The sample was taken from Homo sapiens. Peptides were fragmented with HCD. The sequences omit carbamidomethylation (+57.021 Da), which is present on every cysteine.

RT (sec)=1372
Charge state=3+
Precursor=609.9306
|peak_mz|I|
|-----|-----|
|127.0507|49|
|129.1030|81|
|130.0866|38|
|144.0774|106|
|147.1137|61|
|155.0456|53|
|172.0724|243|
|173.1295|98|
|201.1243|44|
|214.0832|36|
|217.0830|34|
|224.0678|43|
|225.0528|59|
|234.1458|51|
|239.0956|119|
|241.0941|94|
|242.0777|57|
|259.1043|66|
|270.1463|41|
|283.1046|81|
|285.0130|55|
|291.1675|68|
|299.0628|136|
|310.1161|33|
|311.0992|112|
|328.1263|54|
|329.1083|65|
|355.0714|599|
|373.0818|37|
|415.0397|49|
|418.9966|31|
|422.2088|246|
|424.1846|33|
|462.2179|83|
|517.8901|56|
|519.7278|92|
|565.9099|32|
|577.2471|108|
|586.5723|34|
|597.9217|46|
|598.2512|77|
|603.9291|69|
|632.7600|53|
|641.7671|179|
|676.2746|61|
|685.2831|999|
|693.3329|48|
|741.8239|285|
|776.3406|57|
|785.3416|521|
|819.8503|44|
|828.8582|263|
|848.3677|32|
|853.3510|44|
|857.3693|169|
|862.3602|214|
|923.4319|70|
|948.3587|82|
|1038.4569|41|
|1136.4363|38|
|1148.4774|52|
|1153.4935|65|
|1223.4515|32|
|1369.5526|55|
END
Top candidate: NGSSLSEDDTERDMGSK
ID confidence: almost certain
PTMs: none | Calculated monoisotopic mass: 1826.7588 Da | Bond coverage: 14 of 16 | Protein's organism: Homo sapiens | Measured neutral mass: 1826.770 Da | Order not fixed by the main ion series: T10-E11, R12-D13
Peak identities: y1-H2O at 129.1030; y1-NH3 at 130.0866; a2 at 144.0774; y1 at 147.1137; b2-NH3 at 155.0456; b2 at 172.0724; int. SL-CO at 173.1295; int. SL at 201.1243; int. SE at 217.0830; y2 at 234.1458; b3-H2O at 241.0941; b3-NH3 at 242.0777; b3 at 259.1043; y3 at 291.1675; b4-H2O at 328.1263; b4-NH3 at 329.1083; y4 at 422.2088; y8++ at 462.2179; y9++ at 519.7278; y10++ at 577.2471; prec-H2O+++ at 603.9291; y11-H2O++ at 632.7600; y11++ at 641.7671; y12-H2O++ at 676.2746; y12++ at 685.2831; y6 at 693.3329; y13++ at 741.8239; y14-H2O++ at 776.3406; y14++ at 785.3416; y15-H2O++ at 819.8503; y15++ at 828.8582; y16-H2O++ at 848.3677; y16++ at 857.3693; y8 at 923.4319; y9 at 1038.4569; y10 at 1153.4935; y12 at 1369.5526